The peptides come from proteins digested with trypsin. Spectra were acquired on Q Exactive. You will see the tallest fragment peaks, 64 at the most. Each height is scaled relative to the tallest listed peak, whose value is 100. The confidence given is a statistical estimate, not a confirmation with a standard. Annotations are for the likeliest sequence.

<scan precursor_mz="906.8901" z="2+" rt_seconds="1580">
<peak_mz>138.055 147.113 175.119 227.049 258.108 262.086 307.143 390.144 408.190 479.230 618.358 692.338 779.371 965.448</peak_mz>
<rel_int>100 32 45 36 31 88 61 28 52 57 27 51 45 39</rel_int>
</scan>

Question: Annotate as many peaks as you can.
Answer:
| m/z | ion |
|---|---|
| 147.113 | y1 |
| 307.143 | y2 |
| 408.190 | y3 |
| 479.230 | y4 |
| 692.338 | y7 |
| 779.371 | y8 |
| 965.448 | y9 |
| 262.086 | b2 |
| 390.144 | b3 |
| 258.108 | internal QE |

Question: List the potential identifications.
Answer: TC[Carbamidomethyl]QENSQWSGGVATC[Carbamidomethyl]K (prob. 99%)

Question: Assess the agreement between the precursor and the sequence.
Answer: Calculated m/z: 906.8856; error: +4.9 ppm.

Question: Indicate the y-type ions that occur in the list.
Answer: y1, y2, y3, y4, y7, y8 and y9.

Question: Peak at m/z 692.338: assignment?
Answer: At m/z 692.338: y7, corresponding to the last 7 residues (GGVATCK), charge 1+.

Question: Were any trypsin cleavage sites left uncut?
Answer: None were missed.